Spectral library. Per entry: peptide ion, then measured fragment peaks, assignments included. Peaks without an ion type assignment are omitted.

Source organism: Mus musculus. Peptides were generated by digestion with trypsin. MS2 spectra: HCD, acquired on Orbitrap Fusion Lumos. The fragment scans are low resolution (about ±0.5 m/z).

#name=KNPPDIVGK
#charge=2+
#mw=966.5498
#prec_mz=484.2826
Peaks
129.1;98 <y1-H2O>
147.0;12 <y1>
186.2;12 <y2-H2O>
204.2;24 <y2>
225.3;8 <b2-H2O>
226.1;24 <b2-NH3>
243.1;17 <b2>
363.3;26 <y7++>
416.3;11 <y4>
552.3;8 <b5>
628.5;16 <y6>
725.4;100 <y7>
726.5;47 <y7 M+1>
839.5;13 <y8>
Probability: 99%

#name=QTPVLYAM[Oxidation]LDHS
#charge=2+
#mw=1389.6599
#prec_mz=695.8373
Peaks
202.1;64 <a2>
212.2;80 <b2-H2O>
230.1;79 <b2>
243.1;62 <y2>
310.2;63 <b3-NH3>
358.1;50 <y3>
408.1;33 <b4-H2O>
409.2;68 <b4-NH3>
471.3;30 <y4>
581.4;74 <y10++>
687.0;48 <prec-H2O++>
689.3;58 <y6>
852.4;88 <y7>
965.5;74 <y8>
966.5;31 <y8 M+1>
1161.6;100 <y10>
1162.6;46 <y10 M+1>
Probability: 99%

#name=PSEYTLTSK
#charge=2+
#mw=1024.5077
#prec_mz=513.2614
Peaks
129.1;12 <y1-H2O>
147.1;19 <y1>
157.0;34 <a2>
167.1;7 <b2-H2O>
185.1;27 <b2>
217.0;8 <y2-NH3>
234.1;31 <y2>
296.1;5 <b3-H2O>
314.2;11 <b3>
317.3;8 <y3-H2O>
335.1;25 <y3>
448.4;11 <y4>
477.2;7 <b4>
531.4;5 <y5-H2O>
549.3;26 <y5>
695.4;6 <y6-NH3>
712.5;21 <y6>
823.5;5 <y7-H2O>
841.5;30 <y7>
842.4;16 <y7 M+1>
928.5;100 <y8>
929.5;28 <y8 M+1>
Probability: 99%

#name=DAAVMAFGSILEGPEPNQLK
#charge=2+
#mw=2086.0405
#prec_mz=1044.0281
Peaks
129.1;24 <y1-H2O>
258.1;92 <b3>
357.3;57 <b4>
460.2;27 <a5>
488.2;23 <b5>
559.3;36 <b6>
599.4;86 <y5>
882.5;100 <y8>
883.6;24 <y8 M+1>
1011.6;60 <y9>
1124.7;71 <y10>
1125.6;28 <y10 M+1>
1237.8;24 <y11>
1307.8;26 <y12-NH3>
1381.8;68 <y13>
1382.8;35 <y13 M+1>
1600.0;29 <y15>
Probability: 99%